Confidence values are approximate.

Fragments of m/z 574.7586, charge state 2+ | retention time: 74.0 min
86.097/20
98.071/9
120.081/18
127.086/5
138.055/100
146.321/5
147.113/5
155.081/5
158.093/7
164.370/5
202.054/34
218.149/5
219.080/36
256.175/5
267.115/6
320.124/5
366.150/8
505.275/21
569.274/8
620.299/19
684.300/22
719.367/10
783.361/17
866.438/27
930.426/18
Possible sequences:
  AM[+15.9949]FVDFGM[+15.9949]AK, probability 99%
Molecular formula: C51H77N11O15S2 | Matched intensity: 54% | Backbone bonds with an ion: 6 of 9 | From protein: glutamine--tRNA ligase (CHLRE_14g614900v5, A0A2K3CXL9) | Residues: 300-309 | Protein's organism: Chlamydomonas reinhardtii | Measured neutral mass: 1147.503 Da
Peak identities: 147.113 [y1]; 218.149 [y2]; 569.274 [y5]; 684.300 [y6]; 783.361 [y7]; 930.426 [y8]; 219.080 [b2]; 366.150 [b3]; 505.275 [y5-CH4SO]; 620.299 [y6-CH4SO]; 719.367 [y7-CH4SO]; 866.438 [y8-CH4SO]; 155.081 [b2-CH4SO]; 320.124 [internal-DFG]; 120.081 [F immonium]

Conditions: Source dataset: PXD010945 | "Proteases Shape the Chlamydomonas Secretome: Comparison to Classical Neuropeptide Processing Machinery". Origin (species): Chlamydomonas reinhardtii. Sample conditions: material: soluble secretome of mating gametes; extract: SDS-PAGE gel slice, tryptic digest. Protease for the digest: trypsin. Instrument for these spectra: Orbitrap Fusion.